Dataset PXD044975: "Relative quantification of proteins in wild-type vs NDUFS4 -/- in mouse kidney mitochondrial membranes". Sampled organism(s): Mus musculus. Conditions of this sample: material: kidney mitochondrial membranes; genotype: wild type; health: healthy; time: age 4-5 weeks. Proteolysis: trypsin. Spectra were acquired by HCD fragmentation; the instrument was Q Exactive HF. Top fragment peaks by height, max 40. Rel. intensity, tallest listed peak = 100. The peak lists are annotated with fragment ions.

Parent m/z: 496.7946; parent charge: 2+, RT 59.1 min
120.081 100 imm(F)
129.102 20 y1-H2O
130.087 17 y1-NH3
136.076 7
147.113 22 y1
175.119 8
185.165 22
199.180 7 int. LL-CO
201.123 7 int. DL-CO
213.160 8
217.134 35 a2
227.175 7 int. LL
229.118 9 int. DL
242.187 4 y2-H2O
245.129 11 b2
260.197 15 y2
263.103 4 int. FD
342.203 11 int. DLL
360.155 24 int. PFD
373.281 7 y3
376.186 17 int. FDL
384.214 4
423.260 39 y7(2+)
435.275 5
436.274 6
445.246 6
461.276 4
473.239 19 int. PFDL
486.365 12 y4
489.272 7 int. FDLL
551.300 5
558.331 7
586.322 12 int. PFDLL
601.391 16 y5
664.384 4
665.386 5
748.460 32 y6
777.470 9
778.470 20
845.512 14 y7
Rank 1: FPFDLLLK (0.99)
Elemental formula: C51H77N9O11
Calculated mass: 991.5743 Da
Precursor mass error: +0.4 ppm
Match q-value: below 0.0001
Source protein: 2-oxoglutarate dehydrogenase complex component E1 (Ogdh, Q60597)
Protein positions: 936-943
Observed mass: 991.575 Da
Stretches of unproven order: none